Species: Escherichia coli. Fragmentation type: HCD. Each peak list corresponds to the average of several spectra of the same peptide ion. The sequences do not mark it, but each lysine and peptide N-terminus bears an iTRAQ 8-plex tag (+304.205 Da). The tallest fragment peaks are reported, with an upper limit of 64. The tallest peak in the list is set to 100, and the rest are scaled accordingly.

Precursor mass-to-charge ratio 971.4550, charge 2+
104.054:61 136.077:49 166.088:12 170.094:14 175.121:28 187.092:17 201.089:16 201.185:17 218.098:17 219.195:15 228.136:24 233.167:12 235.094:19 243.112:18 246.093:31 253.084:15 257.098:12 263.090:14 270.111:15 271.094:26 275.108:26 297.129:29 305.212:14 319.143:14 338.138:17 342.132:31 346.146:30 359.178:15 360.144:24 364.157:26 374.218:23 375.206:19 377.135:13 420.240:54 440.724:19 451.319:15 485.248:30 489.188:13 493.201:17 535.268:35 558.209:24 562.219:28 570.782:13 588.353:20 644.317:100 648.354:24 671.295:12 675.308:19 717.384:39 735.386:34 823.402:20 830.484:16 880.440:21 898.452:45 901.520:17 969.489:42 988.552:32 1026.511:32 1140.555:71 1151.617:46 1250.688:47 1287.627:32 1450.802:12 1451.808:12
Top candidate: N(deam)DLSYAGNFLNMMF [99%]
Modified residues: deamidation on N1
Intensity explained: 41%
From protein: Citrate synthase (gltA, P0ABH7)
Position in protein: 190-203
Order not fixed by the main ion series: L10-M12
Peaks accounted for: {"imm M": 104.054, "imm Y": 136.077, "y1": 166.088, "internal AGN": 243.112, "y2": 297.129, "cleaved tag": 305.212, "internal GNF": 319.143, "internal LNM": 359.178, "internal NFL": 375.206, "internal NMM": 377.135, "b1": 420.240, "b2": 535.268, "b3": 648.354, "b4-H2O": 717.384, "b4": 735.386, "b5-H2O": 880.440, "b5": 898.452, "b6": 969.489, "b7": 1026.511, "b8": 1140.555, "b9": 1287.627}